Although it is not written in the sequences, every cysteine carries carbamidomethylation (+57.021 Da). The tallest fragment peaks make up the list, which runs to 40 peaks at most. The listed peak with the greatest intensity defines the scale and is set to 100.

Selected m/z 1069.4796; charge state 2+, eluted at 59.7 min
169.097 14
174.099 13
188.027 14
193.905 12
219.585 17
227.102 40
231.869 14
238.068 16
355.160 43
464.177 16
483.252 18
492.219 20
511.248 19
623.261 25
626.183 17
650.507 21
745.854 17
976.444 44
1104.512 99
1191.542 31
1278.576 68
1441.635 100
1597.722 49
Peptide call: DAPEQGVYSSPAEAIMAMDR (0.90)
Modifications: none
Chemical formula: C89H140N24O33S2
Precursor mass error: -0.4 ppm
Share of listed intensity explained: 76%
Backbone bonds with an ion: 8 of 19
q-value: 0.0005
Source protein: DNA-directed RNA polymerase subunit beta' (rpoC, A0QS66)
Protein positions: 605-624
Measured neutral mass: 2136.945 Da
Order not fixed by the main ion series: D1-A2, P3-Q5, G6-V7, P11-I15, A17-R20
Marked peaks: y4 (492.22), y5 (623.26), y10 (1104.51), y11 (1191.54), y12 (1278.58), y13 (1441.64), y15 (1597.72), y18++ (976.44), int AP (169.10), int PE (227.10), int PEQ (355.16), int PEQGV (511.25)

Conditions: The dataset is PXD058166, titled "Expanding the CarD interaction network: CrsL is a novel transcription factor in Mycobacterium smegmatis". Organism of origin: Mycolicibacterium smegmatis. FLAG pull-downs were used to find interaction partners of the essential transcription factor CarD and of ApeB in Mycobacterium smegmatis. Eluates from CarD-FLAG, ApeB-FLAG and untagged wild-type strains were analysed at exponential and stationary growth phase, one run each. enzyme=trypsin. Spectra were acquired by HCD fragmentation; the instrument was Orbitrap Fusion Lumos.